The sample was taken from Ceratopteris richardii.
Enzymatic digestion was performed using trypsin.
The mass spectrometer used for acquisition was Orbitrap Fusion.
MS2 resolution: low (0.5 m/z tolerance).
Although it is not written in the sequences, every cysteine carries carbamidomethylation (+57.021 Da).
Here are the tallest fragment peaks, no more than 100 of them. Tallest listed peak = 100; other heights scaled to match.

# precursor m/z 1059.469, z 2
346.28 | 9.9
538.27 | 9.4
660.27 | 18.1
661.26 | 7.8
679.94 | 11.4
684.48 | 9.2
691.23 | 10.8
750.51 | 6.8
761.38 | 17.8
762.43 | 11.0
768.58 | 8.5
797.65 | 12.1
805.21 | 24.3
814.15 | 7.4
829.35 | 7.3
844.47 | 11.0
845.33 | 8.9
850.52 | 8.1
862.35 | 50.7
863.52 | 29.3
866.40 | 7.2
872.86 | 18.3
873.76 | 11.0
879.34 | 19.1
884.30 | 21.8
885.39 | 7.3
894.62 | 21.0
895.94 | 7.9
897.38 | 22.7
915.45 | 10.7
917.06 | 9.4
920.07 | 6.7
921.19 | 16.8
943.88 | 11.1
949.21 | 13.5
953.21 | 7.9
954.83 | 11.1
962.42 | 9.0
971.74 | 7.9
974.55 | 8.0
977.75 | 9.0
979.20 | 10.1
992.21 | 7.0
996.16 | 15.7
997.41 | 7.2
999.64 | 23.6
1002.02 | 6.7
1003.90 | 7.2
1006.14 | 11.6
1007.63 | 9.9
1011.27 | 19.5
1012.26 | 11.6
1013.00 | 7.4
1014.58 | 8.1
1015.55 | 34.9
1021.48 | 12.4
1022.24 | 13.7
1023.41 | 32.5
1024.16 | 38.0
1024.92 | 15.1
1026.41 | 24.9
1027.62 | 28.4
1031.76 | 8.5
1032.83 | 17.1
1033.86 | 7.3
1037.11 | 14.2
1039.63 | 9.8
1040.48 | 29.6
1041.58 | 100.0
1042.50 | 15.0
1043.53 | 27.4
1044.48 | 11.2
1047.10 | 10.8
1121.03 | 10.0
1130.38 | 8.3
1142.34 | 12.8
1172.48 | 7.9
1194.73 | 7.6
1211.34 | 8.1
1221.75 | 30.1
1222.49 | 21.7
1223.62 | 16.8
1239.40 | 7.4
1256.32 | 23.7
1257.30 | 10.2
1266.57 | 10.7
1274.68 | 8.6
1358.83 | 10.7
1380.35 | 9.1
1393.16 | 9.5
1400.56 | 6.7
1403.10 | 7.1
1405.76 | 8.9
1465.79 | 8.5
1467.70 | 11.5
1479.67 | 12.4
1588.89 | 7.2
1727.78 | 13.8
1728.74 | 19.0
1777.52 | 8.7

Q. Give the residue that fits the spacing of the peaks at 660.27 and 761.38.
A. Measured gap 101.11 versus residue mass 101.05: a match to threonine (T).

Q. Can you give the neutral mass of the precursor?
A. From (m/z − 1.00728) × 2 we get 2116.923 Da.

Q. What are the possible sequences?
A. NYIDM[Oxidation]DEYPVTTELQDR - 0.99

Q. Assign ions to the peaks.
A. 660.27 (y5), 761.38 (y6 +T), 862.35 (y7 +T), 1221.75 (y10 +YPV), 1465.79 (y12 +DE), 1727.78 (y14 +DM[Oxidation]), 921.19 (y15(2+) +I), 897.38 (b7), 1256.32 (b10 +YPV), 844.47 (y7-18), 1040.48 (y9-18), 1041.58 (y9-17), 879.34 (b7-18), 1239.40 (b10-17), 661.26 (y5 iso1), 762.43 (y6 iso1), 863.52 (y7 iso1), 1042.50 (y9-17 iso1), 1257.30 (b10 iso1)